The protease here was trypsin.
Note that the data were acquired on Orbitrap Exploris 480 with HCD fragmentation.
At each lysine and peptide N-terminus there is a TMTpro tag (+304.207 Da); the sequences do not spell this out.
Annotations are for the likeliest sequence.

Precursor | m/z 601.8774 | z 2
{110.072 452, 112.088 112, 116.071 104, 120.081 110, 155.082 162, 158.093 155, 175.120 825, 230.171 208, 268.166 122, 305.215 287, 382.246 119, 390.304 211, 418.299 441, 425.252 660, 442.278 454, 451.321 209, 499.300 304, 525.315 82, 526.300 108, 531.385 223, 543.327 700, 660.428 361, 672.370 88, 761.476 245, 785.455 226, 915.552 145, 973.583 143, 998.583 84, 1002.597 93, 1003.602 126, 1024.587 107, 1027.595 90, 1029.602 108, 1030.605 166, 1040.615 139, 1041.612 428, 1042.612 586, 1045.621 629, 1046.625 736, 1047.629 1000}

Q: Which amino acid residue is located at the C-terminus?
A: R = arginine.

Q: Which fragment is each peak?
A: 175.12 = y1 +R; 442.28 = y4 +PGI; 543.33 = y5 +T; 672.37 = y6 +E; 785.46 = y7 +I; 418.30 = b1 +I; 531.39 = b2 +I; 660.43 = b3 +E; 761.48 = b4 +T; 915.55 = b6 +PG; 158.09 = y1-NH3; 425.25 = y4-NH3; 525.32 = y5-H2O; 526.30 = y5-NH3; 390.30 = a1; 155.08 = int(PG); 268.17 = int(PGI); 112.09 = immonium R-NH3; 305.22 = whole tag

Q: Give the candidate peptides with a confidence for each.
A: IIETPGIR, very high, 99%

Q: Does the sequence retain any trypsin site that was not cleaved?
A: Zero missed sites.

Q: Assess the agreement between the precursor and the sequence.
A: Expected m/z 601.8750; deviation +3.9 ppm.

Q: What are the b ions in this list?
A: b1, b2, b3, b4 and b6.